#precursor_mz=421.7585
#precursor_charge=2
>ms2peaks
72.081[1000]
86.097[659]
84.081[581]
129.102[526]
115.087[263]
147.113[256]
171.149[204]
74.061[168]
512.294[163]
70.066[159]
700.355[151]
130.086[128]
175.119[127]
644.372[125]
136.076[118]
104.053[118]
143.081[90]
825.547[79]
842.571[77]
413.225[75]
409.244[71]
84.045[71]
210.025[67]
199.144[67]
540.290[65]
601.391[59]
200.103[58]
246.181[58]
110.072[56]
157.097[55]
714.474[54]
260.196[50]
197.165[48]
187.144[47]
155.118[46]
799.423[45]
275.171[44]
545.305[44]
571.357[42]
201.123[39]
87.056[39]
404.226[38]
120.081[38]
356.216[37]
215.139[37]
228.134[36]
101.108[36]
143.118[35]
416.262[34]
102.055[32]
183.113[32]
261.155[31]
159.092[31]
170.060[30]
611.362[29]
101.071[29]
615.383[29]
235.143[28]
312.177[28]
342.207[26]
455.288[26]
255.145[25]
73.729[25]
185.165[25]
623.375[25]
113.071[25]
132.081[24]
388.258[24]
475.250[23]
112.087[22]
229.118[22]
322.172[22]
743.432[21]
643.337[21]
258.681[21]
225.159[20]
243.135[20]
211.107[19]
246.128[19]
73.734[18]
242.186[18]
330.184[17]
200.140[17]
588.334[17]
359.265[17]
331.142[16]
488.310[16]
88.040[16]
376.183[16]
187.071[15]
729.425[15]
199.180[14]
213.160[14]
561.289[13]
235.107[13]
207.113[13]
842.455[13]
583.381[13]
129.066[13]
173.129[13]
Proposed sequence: LNNLIGAK
Match probability: 0.60
Not ruled out: none close
Neutral mass: 841.502 Da
Fragment ions: imm K-NH3 (84.08); imm L/I (86.10); imm N (87.06); imm K (101.11); y1-H2O (129.10); y1-NH3 (130.09); y1 (147.11); a2 (200.14); y2-NH3 (201.12); b2-NH3 (211.11); b2 (228.13); y3 (275.17); y4 (388.26); y6 (615.38); y7 (729.43)

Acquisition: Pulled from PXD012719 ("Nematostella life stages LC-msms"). Sample source (organism): Nematostella vectensis. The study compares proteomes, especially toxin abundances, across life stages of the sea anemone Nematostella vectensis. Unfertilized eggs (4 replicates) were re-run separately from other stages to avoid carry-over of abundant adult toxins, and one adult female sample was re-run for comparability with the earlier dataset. Protease used: trypsin. The instrument used was Q Exactive. Note that fragments of known charge are reported as if singly charged.